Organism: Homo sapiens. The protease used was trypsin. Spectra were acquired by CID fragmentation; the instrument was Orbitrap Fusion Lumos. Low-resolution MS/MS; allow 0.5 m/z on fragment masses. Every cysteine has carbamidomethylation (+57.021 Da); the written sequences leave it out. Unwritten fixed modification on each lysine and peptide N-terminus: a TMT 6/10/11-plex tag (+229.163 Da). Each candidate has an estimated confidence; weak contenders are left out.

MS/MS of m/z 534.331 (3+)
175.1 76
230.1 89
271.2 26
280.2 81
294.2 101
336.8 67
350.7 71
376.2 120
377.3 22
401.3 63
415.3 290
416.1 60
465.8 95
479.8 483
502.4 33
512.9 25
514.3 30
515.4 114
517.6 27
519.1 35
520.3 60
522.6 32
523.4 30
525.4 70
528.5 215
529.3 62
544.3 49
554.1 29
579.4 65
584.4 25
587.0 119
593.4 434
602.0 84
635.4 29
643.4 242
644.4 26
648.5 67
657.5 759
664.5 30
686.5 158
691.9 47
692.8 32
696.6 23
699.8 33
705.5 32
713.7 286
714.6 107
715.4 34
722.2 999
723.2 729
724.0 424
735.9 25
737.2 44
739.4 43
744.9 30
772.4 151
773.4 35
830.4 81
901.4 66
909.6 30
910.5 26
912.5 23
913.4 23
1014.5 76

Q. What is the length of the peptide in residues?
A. A total of 9 residues.

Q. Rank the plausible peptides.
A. KLEEVQQLR (prob. 99%)

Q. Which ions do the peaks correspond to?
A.
175.1  y1
294.2  b1²⁺
350.7  b2²⁺
415.3  b3²⁺
479.8  b4²⁺
528.5  precursor-H2O³⁺
544.3  y4
593.4  b6²⁺
643.4  y5
644.4  y5 M+1
657.5  b7²⁺
713.7  b8²⁺
772.4  y6
773.4  y6 M+1
901.4  y7
1014.5  y8

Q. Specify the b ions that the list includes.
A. b1, b2, b3, b4, b6, b7 and b8.

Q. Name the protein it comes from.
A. Centrosomal protein of 85 kDa (CEP85, Q6P2H3), residues 729 to 737.

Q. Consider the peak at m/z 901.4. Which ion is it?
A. At m/z 901.4 the ion is y7, which denotes the last 7 residues (EEVQQLR), charge 1+.

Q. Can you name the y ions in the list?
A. y1, y4, y5, y6, y7 and y8.